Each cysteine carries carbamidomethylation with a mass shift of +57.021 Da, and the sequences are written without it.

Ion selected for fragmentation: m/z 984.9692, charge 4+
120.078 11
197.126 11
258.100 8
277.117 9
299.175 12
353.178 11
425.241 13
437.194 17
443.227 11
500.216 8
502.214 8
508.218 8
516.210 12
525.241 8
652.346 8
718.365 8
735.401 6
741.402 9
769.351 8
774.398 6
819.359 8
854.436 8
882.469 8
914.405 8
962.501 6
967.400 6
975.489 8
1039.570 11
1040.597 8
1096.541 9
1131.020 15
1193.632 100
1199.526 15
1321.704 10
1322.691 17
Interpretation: EFEQLAPVLDGFSLMTYDYSTAHQPGPNAPLSWVR
Estimated probability: 60%
Precursor neutral mass: 3935.848 Da
Ions assigned:
b2+	277.117
int PVLD	425.241
b4-H2O+	516.210
y12-H2O++	652.346
y9+	1039.570
y11+	1193.632
y12+	1321.704

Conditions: The biological source of the sample is Homo sapiens. Deep single-shot proteome profiling of a human induced pluripotent stem cell line using a two-meter monolithic silica C18 capillary column without prefractionation. There are no experimental groups; runs appear to be repeated analyses of three samples. The digest was prepared with trypsin. Data were collected on TripleTOF 5600.